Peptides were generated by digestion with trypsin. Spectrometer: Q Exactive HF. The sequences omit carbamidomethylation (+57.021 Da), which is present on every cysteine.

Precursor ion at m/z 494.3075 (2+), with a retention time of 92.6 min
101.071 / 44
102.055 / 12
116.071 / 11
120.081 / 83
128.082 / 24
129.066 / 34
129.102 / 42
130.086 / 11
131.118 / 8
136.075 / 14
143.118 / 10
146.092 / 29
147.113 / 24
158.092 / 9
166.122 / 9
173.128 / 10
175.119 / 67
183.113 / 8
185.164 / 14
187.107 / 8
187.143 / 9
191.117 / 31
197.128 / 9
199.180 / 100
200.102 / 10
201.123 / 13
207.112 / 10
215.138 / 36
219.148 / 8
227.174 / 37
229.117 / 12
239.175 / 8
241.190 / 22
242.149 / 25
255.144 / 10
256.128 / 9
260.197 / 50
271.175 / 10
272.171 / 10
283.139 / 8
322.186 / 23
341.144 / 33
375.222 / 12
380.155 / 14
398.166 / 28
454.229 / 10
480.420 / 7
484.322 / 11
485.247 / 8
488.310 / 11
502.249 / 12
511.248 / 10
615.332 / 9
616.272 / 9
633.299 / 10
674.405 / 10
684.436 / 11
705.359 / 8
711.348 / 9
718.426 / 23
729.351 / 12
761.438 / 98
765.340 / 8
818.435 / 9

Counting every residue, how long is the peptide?
Number of residues: 9.

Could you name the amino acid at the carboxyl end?
Lysine, K.

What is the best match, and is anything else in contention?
{"LLSSVLDIK": "secure, 99%"}

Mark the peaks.
129.102 → y1-H2O
130.086 → y1-NH3
147.113 → y1
199.180 → a2
227.174 → b2
260.197 → y2
375.222 → y3
488.310 → y4
674.405 → y6
761.438 → y7

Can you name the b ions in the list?
b2.

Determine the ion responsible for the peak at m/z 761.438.
The peak at m/z 761.438 belongs to y7, i.e. the last 7 residues (SSVLDIK), charge 1+.